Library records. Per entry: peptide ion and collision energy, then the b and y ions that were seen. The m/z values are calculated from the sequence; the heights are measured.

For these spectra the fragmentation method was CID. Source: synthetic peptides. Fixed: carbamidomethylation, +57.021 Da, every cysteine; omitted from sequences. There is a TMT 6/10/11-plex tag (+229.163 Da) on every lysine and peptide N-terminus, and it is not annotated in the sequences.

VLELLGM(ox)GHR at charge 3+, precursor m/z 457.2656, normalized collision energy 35
175.119, 6 y1+
258.621, 5 y4++
287.132, 24 y5++
312.178, 12 y2+
329.239, 2 b1+
343.674, 35 y6++
369.199, 21 y3+
400.216, 18 y7++
442.323, 10 b2+
516.235, 15 y4+
571.365, 52 b3+
573.256, 97 y5+
598.339, 13 b9++
684.449, 100 b4+
686.340, 23 y6+
797.533, 14 b5+
799.424, 3 y7+
854.555, 7 b6+

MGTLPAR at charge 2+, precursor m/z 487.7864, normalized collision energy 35
175.119, 35 y1+
246.156, 2 y2+
307.685, 1 y6++
343.209, 12 y3+
361.211, 16 b1+
418.232, 7 b2+
456.293, 20 y4+
519.280, 34 b3+
557.341, 6 y5+
614.362, 58 y6+
632.364, 100 b4+
729.417, 9 b5+
800.454, 57 b6+

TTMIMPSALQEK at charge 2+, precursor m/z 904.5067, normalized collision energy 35
331.218, 5 b1+
376.276, 11 y1+
432.266, 11 b2+
505.318, 8 y2+
563.306, 35 b3+
633.377, 10 y3+
676.390, 58 b4+
746.461, 9 y4+
807.431, 63 b5+
817.498, 6 y5+
991.515, 3 b7+
1001.583, 100 y7+
1062.552, 5 b8+
1132.623, 47 y8+
1175.637, 6 b9+
1245.707, 17 y9+
1303.695, 4 b10+
1376.748, 7 y10+
1432.738, 6 b11+
1477.796, 9 y11+

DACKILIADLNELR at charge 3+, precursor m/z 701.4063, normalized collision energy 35
288.203, 16 y2+
345.197, 6 b1+
416.234, 2 b2+
467.265, 17 b4++
523.807, 20 b5++
531.289, 2 y4+
576.265, 1 b3+
580.349, 48 b6++
636.891, 22 b7++
644.373, 45 y5+
672.410, 16 b8++
729.923, 100 b9++
759.400, 6 y6+
763.977, 3 y11++
786.465, 11 b10++
830.437, 14 y7+
843.992, 26 y12++
879.511, 21 y13++
908.008, 56 b12++
943.521, 13 y8+
964.550, 9 b13++
1046.607, 1 b5+
1056.605, 9 y9+
1159.691, 1 b6+
1169.689, 2 y10+
1272.775, 1 b7+

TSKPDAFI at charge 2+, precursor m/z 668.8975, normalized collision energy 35
331.218, 1 b1+
494.297, 100 b5++
503.792, 8 y7++
529.816, 10 b6++
562.287, 1 y5+
603.350, 17 b7++
775.508, 2 b3+
1006.577, 2 y7+

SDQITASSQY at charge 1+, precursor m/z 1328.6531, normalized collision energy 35
432.229, 96 b2+
484.204, 1 y4+
560.288, 85 b3+
656.289, 5 y6+
673.372, 91 b4+
774.419, 77 b5+
845.457, 100 b6+
897.431, 5 y8+
932.489, 72 b7+
1019.521, 42 b8+
1147.579, 53 b9+

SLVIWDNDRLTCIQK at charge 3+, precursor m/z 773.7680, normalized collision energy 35
317.202, 14 b1+
376.276, 23 y1+
430.286, 31 b2+
504.334, 29 y2+
529.355, 63 b3+
617.418, 17 y3+
631.858, 6 y8++
642.439, 57 b4+
746.393, 14 y10++
777.449, 11 y4+
828.518, 17 b5+
851.943, 6 b12++
878.497, 26 y5+
895.975, 37 y12++
908.485, 6 b13++
943.545, 100 b6+
945.509, 29 y13++
972.514, 26 b14++
991.581, 23 y6+
1002.051, 20 y14++
1057.588, 3 b7+
1147.682, 6 y7+
1172.615, 37 b8+

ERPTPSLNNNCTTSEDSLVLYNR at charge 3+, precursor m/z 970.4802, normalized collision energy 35
357.211, 5 b4++
359.213, 7 b1+
452.225, 15 y3+
490.264, 2 y8++
505.795, 7 b7++
515.314, 10 b2+
562.817, 5 b8++
565.309, 37 y4+
598.301, 7 y10++
619.838, 7 b9++
648.825, 2 y11++
664.378, 24 y5+
676.860, 29 b10++
699.349, 10 y12++
713.414, 7 b4+
756.875, 39 b11++
777.462, 15 y6+
779.364, 15 y13++
807.399, 39 b12++
810.467, 12 b5+
836.386, 10 y14++
857.923, 51 b13++
864.494, 83 y7+
893.407, 7 y15++
897.499, 10 b6+
901.439, 7 b14++
950.429, 39 y16++
979.521, 15 y8+
1006.971, 5 y17++
1010.583, 10 b7+
1023.473, 100 b16++
1050.487, 5 y18++
1066.989, 15 b17++
1099.013, 15 y19++
1108.563, 29 y9+
1123.531, 39 b18++
1124.626, 10 b8+
1149.537, 2 y20++
1173.066, 54 b19++
1195.595, 41 y10+
1198.063, 10 y21++
1229.608, 37 b20++
1238.669, 7 b9+
1276.114, 12 y22++
1296.643, 32 y11+
1311.139, 12 b21++
1352.712, 10 b10+
1368.161, 44 b22++
1397.691, 27 y12+
1671.764, 10 y14+
1785.807, 7 y15+

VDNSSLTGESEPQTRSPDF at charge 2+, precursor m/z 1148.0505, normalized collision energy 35
329.239, 2 b1+
378.166, 1 y3+
444.266, 12 b2+
558.308, 3 b3+
621.299, 2 y5+
645.341, 2 b4+
722.347, 1 y6+
732.373, 4 b5+
782.368, 9 y14++
845.457, 6 b6+
915.955, 9 b15++
926.421, 4 y17++
946.504, 9 b7+
947.458, 31 y8+
959.471, 6 b16++
983.935, 1 y18++
1003.526, 3 b8+
1007.998, 1 b17++
1065.511, 100 b18++
1076.501, 2 y9+
1132.568, 6 b9+
1163.533, 7 y10+
1219.600, 5 b10+
1292.575, 1 y11+
1348.643, 23 b11+
1349.597, 13 y12+
1450.645, 5 y13+
1563.729, 2 y14+
1573.754, 3 b13+
1650.761, 1 y15+
1737.793, 2 y16+
1851.836, 9 y17+
1966.862, 4 y18+

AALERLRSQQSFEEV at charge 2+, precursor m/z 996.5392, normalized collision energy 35
301.207, 2 b1+
372.244, 8 b2+
485.328, 8 b3+
520.332, 1 b7++
523.240, 1 y4+
555.265, 1 y9++
563.848, 5 b8++
610.272, 1 y5+
614.371, 18 b4+
627.878, 9 b9++
689.857, 9 y11++
691.907, 9 b10++
735.423, 10 b11++
738.330, 2 y6+
754.379, 4 y12++
770.472, 7 b5+
808.957, 9 b12++
810.921, 4 y13++
846.439, 4 y14++
866.389, 8 y7+
873.478, 78 b13++
883.556, 6 b6+
938.000, 100 b14++
953.421, 5 y8+
1039.657, 6 b7+
1109.522, 4 y9+
1222.606, 7 y10+
1254.748, 2 b9+
1378.707, 8 y11+

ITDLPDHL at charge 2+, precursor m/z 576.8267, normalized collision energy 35
269.161, 14 y2+
343.254, 3 b1+
384.188, 3 y3+
444.302, 2 b2+
481.241, 18 y4+
511.279, 93 b7++
559.329, 100 b3+
594.325, 52 y5+
672.413, 37 b4+
769.466, 3 b5+
810.399, 2 y7+
884.493, 48 b6+

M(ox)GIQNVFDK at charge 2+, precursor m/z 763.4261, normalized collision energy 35
376.276, 100 y1+
377.206, 19 b1+
434.227, 3 b2+
490.274, 2 y6++
491.303, 11 y2+
546.816, 3 y7++
547.311, 9 b3+
638.371, 20 y3+
675.370, 10 b4+
737.440, 9 y4+
789.413, 4 b5+
851.482, 16 y5+
888.481, 10 b6+
979.541, 16 y6+
1035.549, 6 b7+
1092.625, 3 y7+
1149.646, 24 y8+
1150.576, 65 b8+

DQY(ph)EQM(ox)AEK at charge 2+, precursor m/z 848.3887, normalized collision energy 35
345.197, 76 b1+
376.276, 100 y1+
426.228, 4 y5++
473.256, 58 b2+
490.750, 10 y6++
505.318, 40 y2+
576.355, 82 y3+
612.264, 17 y7++
676.294, 27 y8++
716.285, 43 b3+
723.391, 56 y4+
851.449, 5 y5+
973.387, 37 b5+
980.492, 22 y6+
1120.422, 23 b6+
1191.459, 17 b7+
1223.522, 13 y7+
1320.502, 75 b8+
1351.580, 18 y8+

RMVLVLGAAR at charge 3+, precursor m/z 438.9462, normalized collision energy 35
159.100, 1 y3++
175.119, 22 y1+
193.639, 12 b1++
244.153, 6 y5++
246.156, 5 y2+
259.160, 6 b2++
293.687, 3 y6++
308.694, 15 b3++
317.193, 8 y3+
350.229, 4 y7++
365.236, 39 b4++
374.215, 78 y4+
386.271, 7 b1+
399.763, 5 y8++
414.770, 57 b5++
465.284, 3 y9++
471.312, 34 b6++
487.299, 70 y5+
499.823, 68 b7++
517.312, 6 b2+
535.341, 100 b8++
570.860, 65 b9++
586.367, 31 y6+
616.380, 8 b3+
699.451, 11 y7+
729.464, 10 b4+
798.520, 4 y8+
828.533, 10 b5+
929.560, 2 y9+
941.617, 1 b6+
998.638, 1 b7+
1069.675, 2 b8+